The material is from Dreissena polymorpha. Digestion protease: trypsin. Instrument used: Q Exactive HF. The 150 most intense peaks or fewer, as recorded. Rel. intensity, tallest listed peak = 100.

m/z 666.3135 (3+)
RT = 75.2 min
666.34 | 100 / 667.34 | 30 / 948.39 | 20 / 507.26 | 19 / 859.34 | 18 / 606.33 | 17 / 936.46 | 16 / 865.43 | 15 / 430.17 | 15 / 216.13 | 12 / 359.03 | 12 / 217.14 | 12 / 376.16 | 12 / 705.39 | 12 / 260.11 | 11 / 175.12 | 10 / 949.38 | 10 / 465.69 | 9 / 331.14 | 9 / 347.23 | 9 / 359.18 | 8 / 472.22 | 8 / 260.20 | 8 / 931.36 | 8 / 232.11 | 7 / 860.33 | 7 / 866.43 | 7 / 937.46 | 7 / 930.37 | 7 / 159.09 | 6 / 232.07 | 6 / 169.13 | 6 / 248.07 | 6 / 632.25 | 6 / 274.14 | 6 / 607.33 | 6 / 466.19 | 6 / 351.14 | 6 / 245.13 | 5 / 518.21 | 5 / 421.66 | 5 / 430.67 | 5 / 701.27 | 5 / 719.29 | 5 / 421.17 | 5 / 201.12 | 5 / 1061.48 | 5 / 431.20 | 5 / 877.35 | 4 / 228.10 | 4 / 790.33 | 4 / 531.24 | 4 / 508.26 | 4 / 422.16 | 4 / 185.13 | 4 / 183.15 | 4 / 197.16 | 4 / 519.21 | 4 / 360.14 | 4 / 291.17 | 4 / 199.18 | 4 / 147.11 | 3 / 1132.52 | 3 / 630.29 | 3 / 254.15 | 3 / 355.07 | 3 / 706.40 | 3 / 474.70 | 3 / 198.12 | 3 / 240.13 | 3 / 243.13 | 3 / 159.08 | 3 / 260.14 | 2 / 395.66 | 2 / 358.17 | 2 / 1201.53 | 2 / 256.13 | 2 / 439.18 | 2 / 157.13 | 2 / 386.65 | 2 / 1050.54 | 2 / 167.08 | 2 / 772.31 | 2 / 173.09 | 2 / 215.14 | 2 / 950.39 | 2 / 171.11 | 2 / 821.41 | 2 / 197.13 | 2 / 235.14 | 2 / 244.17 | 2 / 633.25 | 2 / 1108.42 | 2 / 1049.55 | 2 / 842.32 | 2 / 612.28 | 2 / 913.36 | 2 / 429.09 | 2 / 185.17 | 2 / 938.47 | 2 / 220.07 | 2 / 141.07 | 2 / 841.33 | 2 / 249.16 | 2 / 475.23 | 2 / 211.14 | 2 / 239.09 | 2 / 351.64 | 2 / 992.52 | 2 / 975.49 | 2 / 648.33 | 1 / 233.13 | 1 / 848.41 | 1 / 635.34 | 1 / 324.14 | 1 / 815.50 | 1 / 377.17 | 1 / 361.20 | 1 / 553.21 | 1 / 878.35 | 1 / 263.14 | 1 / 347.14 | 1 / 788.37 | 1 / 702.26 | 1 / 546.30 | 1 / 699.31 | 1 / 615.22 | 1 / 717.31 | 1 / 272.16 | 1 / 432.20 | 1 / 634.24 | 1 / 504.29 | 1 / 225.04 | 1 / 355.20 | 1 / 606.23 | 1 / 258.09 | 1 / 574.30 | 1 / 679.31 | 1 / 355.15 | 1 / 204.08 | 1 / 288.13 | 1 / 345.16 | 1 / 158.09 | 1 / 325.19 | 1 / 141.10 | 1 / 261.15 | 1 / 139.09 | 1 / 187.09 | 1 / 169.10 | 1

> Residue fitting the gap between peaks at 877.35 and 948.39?
The gap equals 71.04 and corresponds to alanine (A), which has a residue mass of 71.04.

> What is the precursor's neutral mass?
The expression (m/z − 1.00728) × 3 evaluates to 1995.919 Da.

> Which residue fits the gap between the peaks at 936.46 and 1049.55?
They sit 113.09 apart, and that matches leucine or isoleucine (L/I) (residue mass 113.08).

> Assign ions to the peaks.
y4-H2O^2 245.13; int SAL-H2O 254.15; b2 258.09; y2 260.20; int SAL 272.16; int AC[Carbamidomethyl]V 331.14; int LAC[Carbamidomethyl] 345.16; int VC[Carbamidomethyl]S 347.14; y3 347.23; b3 355.15; int PPY 358.17; int C[Carbamidomethyl]VV 359.18; int C[Carbamidomethyl]SK 376.16; int C[Carbamidomethyl]SK iso1 377.17; int PPYN 472.22; int VC[Carbamidomethyl]SK 475.23; y4 507.26; y4 iso1 508.26; b4 518.21; int C[Carbamidomethyl]VVC[Carbamidomethyl] 519.21; y5 606.33; y5 iso1 607.33; b5-NH3 615.22; b5 632.25; b6-H2O 701.27; b6-NH3 702.26; y6 705.39; y6 iso1 706.40; b6 719.29; b7-H2O 772.31; b7 790.33; y7-NH3 848.41; b8-H2O 859.34; y7 865.43; y7 iso1 866.43; b8 877.35; b9-H2O 930.37; b9-NH3 931.36; y8 936.46; y8 iso1 937.46; b9 948.39; b9 iso1 949.38; b9 iso2 950.39; y9 1049.55; b10 1061.48; b11 1132.52

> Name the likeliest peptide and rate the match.
- C[Carbamidomethyl]PPYNSASALAC[Carbamidomethyl]VVC[Carbamidomethyl]SKI (95%)

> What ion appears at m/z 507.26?
The annotation at m/z 507.26 is y4, which stands for the last 4 residues (CSKI), charge 1+.

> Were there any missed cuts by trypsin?
Missed after K17; count 1.